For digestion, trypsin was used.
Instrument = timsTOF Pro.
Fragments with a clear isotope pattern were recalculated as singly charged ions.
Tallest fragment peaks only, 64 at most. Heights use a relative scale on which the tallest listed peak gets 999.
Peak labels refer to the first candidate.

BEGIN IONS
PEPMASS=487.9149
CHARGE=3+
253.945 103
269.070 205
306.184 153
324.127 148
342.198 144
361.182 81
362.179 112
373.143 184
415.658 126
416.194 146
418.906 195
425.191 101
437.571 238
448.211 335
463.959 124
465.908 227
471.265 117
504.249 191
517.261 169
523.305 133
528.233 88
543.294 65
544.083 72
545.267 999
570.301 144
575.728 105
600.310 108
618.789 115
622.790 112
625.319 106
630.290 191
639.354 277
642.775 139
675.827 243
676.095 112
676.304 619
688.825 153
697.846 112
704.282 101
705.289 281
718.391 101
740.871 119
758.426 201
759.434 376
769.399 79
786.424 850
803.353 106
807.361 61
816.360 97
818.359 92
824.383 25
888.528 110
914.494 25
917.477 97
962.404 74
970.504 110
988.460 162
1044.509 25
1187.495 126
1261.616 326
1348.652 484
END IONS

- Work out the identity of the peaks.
  361.182 (y3+), 448.211 (y4+), 545.267 (y5+), 676.304 (y6+), 1261.616 (y11+), 1348.652 (y12+), 471.265 (b4+), 639.354 (b6+), 786.424 (b7+), 917.477 (b8+), 528.233 (y5-NH3+), 622.790 (y11-NH3++), 769.399 (b7-NH3+), 758.426 (a7+)

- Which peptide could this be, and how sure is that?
  LSNRPAFMPSEGR
Probability correct: 0.99

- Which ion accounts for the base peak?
  That's y5+ at m/z 545.267, in other words the last 5 residues (PSEGR), charge 1+.

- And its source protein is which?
  Alpha-actinin-1 (Actn1, Q7TPR4), residues 347 to 359; it is shared, with other genes numbering 1.